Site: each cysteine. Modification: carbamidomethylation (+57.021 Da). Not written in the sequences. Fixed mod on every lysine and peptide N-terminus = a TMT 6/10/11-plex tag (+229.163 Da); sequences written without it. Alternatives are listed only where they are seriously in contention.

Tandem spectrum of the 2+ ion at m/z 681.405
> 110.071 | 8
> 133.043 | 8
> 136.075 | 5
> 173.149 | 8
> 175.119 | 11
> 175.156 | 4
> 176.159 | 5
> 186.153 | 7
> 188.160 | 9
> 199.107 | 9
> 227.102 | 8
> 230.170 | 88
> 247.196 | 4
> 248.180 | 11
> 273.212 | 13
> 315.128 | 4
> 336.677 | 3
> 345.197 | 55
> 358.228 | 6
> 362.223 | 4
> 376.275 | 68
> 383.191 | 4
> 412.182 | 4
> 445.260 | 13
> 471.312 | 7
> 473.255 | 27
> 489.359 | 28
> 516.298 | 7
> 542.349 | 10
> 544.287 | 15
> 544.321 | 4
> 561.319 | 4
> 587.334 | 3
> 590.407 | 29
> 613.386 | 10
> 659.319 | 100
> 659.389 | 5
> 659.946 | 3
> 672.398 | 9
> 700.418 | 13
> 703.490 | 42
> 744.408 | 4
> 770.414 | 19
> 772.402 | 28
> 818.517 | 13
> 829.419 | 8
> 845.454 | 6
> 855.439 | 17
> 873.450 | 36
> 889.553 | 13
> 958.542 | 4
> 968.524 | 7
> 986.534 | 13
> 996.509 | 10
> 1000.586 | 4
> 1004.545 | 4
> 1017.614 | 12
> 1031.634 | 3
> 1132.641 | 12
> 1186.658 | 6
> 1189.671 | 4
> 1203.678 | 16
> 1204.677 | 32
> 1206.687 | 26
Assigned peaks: 376.275 = y1 +K, 489.359 = y2 +I, 590.407 = y3 +T, 703.490 = y4 +L, 818.517 = y5 +D, 889.553 = y6 +A, 1017.614 = y7 +Q, 345.197 = b1 +D, 473.255 = b2 +Q, 544.287 = b3 +A, 659.319 = b4 +D, 772.402 = b5 +L, 873.450 = b6 +T, 986.534 = b7 +I, 1000.586 = y7-17, 855.439 = b6-18, 968.524 = b7-18, 445.260 = a2, 516.298 = a3, 744.408 = a5, 845.454 = a6, 958.542 = a7, 672.398 = p-18^2, 315.128 = int QAD, 230.170 = intact tag
Suggested sequence: DQADLTIK - 99%
PTMs: only the fixed ones | Elemental formula: C54[13C]8H106N12[15N]2O19 | Calculated mass: 1360.7968 Da | Matched intensity: 66% | Bonds covered: 7 of 7 | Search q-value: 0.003 | From protein: Galectin-1 (Lgals1, P16045) | Position in protein: 93-100 | Observed mass: 1360.795 Da | Termini: one end was not made by the enzyme | Order not fixed by the main ion series: none

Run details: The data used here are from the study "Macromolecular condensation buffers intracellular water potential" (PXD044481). Taxon: Mus musculus. Experimental condition: material: primary lung fibroblasts; tmt channels: control, hypoosmotic, hyperosmotic, low temperature, high temperature (duplicates) mixed in one run. Protein digestion was performed with trypsin. Setup: Q Exactive, HCD.